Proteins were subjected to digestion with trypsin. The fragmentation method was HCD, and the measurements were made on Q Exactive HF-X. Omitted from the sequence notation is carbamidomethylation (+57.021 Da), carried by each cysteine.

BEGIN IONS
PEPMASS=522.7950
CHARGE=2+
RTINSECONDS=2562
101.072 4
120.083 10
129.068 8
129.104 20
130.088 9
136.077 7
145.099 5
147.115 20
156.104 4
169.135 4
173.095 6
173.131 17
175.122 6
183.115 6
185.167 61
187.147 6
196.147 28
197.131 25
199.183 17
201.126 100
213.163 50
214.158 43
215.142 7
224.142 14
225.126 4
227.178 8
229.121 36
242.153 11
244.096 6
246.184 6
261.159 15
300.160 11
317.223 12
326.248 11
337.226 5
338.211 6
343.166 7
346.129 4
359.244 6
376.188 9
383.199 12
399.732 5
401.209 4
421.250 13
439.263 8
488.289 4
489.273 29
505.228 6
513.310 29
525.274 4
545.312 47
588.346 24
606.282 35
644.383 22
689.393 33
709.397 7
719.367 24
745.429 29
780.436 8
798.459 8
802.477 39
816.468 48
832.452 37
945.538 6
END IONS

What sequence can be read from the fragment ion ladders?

Precursor at m/z 522.7950 and 2+, hence neutral mass 1043.575 Da.

Take water plus a proton (19.018) as the start and read the y series from the C-terminus:
y1 175.122: +156.104 = R
y3 359.244: +184.122 = possibly A + L/I
y4 488.289: +129.045 = E
y5 545.312: +57.023 = G
y6 644.383: +99.071 = V
y7 745.429: +101.046 = T
y8 816.468: +71.039 = A
Step from the last y ion to MH+: 228.11 = possibly D + L/I, or E + V

b series, reading in from the N-terminus, initial value a proton (1.007):
b2 229.121: +228.114 = possibly D + L/I, or E + V
b3 300.160: +71.039 = A
b4 401.209: +101.049 = T

That gives <gap 228.114>ATVGE<gap 184.122>R; these steps do not settle the rest.

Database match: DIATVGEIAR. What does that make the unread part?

DI accounts for the 228.114 gap (calc. 228.111).
IA accounts for the 184.122 gap (calc. 184.121).
Total: 1043.561 Da calculated, 1043.575 Da from the precursor.

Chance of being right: 0.99
Marked peaks:
- 175.122: y1
- 201.126: a2
- 229.121: b2
- 300.160: b3
- 359.244: y3
- 383.199: b4-H2O
- 399.732: y8-H2O^2
- 401.209: b4
- 488.289: y4
- 545.312: y5
- 644.383: y6
- 745.429: y7
- 798.459: y8-H2O
- 816.468: y8
Probably mixed in: QILTVGDAVK (2+), giving y1 147.115, b2 242.153, y2 246.184, y3 317.223, y5 489.273, y6 588.346, y7 689.393, y8 802.477